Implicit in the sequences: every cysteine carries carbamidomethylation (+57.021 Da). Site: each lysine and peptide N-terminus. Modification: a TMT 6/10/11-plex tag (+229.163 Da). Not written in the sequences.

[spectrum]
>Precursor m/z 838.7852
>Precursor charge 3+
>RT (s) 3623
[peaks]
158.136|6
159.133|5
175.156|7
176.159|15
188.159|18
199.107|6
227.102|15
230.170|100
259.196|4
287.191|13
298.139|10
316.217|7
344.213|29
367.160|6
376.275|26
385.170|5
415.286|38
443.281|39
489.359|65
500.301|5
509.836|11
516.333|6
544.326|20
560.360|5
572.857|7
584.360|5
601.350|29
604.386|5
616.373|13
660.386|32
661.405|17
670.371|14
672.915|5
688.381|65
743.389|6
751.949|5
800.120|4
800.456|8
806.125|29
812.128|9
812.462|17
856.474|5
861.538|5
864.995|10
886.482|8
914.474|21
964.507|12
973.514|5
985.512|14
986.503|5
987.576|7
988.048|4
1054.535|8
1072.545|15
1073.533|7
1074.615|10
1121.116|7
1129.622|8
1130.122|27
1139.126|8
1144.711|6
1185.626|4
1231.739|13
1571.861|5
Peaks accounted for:
199.107	PE-CO internal
227.102	PE internal
230.170	intact tag
259.196	a1
287.191	b1
298.139	PEA internal
316.217	a2
344.213	b2
376.275	y1
385.170	SPEA internal
415.286	a3
443.281	b3
489.359	y2
509.836	y5^2
516.333	a4
544.326	b4
572.857	y7-H3PO4^2
601.350	b5
604.386	y3
616.373	y8-H3PO4^2
660.386	a6
661.405	y4
670.371	b6-H2O
672.915	y9-H3PO4^2
688.381	b6
743.389	y18^3
751.949	y11-H3PO4^2
806.125	precursor-H3PO4^3
864.995	y13-H3PO4^2
886.482	a8
914.474	b8
964.507	b17-H3PO4^2
985.512	b9
1054.535	b10-H2O
1072.545	b10
1144.711	y7-H3PO4
1185.626	b11
1231.739	y8-H3PO4
Hits:
1. GGVTGSPEASISGS(+79.97)KGDLK - 95%
Elemental formula: C96[13C]12H184N24[15N]3O38P | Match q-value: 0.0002 | Protein: Neuroblast differentiation-associated protein AHNAK (AHNAK, Q09666) | Location: 5726-5744 | Organism: Homo sapiens | Observed mass: 2513.334 Da

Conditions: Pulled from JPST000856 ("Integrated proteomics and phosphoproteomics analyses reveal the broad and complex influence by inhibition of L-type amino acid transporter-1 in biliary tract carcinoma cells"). The sample was prepared from Homo sapiens. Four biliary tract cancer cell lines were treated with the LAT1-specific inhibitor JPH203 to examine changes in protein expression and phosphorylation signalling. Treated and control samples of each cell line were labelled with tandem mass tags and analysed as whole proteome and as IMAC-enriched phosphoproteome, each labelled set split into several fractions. Sample conditions: strain: KKU-213; material: biliary tract cancer cells; extract: IMAC phosphopeptide enrichment. Peptides were produced with trypsin as the protease. Mass spectrometer: Q Exactive.